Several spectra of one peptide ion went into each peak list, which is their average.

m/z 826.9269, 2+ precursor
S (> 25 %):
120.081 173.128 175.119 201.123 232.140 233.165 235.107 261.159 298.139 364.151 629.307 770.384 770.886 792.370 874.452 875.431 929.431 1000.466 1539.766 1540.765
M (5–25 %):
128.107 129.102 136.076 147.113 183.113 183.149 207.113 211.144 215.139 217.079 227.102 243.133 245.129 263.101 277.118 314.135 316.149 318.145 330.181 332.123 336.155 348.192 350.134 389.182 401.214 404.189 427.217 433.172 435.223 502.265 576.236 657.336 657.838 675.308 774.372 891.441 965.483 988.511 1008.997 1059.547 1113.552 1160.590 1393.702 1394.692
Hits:
- LPESLIAHYPMPER (very strong, 99%)
Molecular formula: C75H117N19O21S | Calculated mass: 1651.8392 Da | Bonds covered: 11 of 13 | Species: Escherichia coli
Peaks accounted for:
m/z 175.119: y1
m/z 401.214: y3
m/z 629.307: y5
m/z 792.370: y6
m/z 929.431: y7
m/z 1000.466: y8
m/z 1113.552: y9
m/z 657.336: y11^2+
m/z 1539.766: y13
m/z 770.384: y13^2+
m/z 211.144: b2
m/z 427.217: b4
m/z 183.149: a2
m/z 314.135: internal PES
m/z 136.076: imm. Y
m/z 657.838: y11^2+ isotope
m/z 770.886: y13^2+ isotope
m/z 1540.765: y13 isotope

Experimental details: In terms of species, the sample is from Escherichia coli. Fragmentation technique: HCD.